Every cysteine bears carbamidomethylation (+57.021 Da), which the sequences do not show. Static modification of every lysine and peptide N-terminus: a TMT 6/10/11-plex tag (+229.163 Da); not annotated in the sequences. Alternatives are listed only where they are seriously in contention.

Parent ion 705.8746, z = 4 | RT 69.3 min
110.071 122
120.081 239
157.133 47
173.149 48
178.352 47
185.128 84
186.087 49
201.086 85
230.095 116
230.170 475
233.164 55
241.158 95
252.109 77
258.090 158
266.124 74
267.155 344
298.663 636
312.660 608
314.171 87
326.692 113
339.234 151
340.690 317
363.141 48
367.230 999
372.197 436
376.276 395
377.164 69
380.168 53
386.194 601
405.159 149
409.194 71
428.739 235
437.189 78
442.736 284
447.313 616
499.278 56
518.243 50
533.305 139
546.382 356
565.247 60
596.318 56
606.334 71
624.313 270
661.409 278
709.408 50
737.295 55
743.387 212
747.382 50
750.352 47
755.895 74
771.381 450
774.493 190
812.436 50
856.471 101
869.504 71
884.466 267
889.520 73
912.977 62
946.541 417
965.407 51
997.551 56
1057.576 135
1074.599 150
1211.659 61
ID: HPCFIIAEIGQNHQGDIDVAK
Conf.: about even
Next best: HPCFIIAEIGQNHQGDLDVAK [about even]
The I/L forms fit the peaks equally well.
Observed mass: 2819.469 Da
Matched peaks (first sequence):
* 110.071 = imm. H
* 120.081 = imm. F
* 157.133 = IA-CO internal
* 185.128 = IA internal
* 186.087 = GQ internal
* 201.086 = AE internal
* 230.095 = PC-CO internal
* 230.170 = whole tag
* 252.109 = NH internal
* 258.090 = PC internal
* 266.124 = HQ internal
* 312.660 = b3²⁺
* 314.171 = IAE internal
* 339.234 = a1
* 367.230 = b1
* 376.276 = y1
* 380.168 = QNH internal
* 386.194 = b4²⁺
* 405.159 = PCF internal
* 437.189 = GQNH internal
* 442.736 = b5²⁺
* 447.313 = y2
* 499.278 = b6²⁺
* 518.243 = PCFI internal
* 546.382 = y3
* 596.318 = a3
* 606.334 = y9²⁺
* 624.313 = b3
* 661.409 = y4
* 743.387 = a4
* 747.382 = y12-NH3²⁺
* 755.895 = y12²⁺
* 771.381 = b4
* 774.493 = y5
* 812.436 = y13²⁺
* 856.471 = a5
* 884.466 = b5
* 889.520 = y6
* 946.541 = y7
* 997.551 = b6
* 1057.576 = y8-NH3
* 1074.599 = y8
* 1211.659 = y9

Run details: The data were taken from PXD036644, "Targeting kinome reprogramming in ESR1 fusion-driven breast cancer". The study covers Homo sapiens and Mus musculus. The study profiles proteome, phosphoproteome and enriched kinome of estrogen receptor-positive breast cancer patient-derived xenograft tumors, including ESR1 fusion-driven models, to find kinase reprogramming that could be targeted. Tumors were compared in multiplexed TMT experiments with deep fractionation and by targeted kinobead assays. Sample conditions: material: patient-derived xenograft tumor; clinical group: ER-positive breast cancer; fraction: 05. Digestion enzyme: trypsin. For these measurements the instrument was LTQ Orbitrap and fragmentation was done by HCD.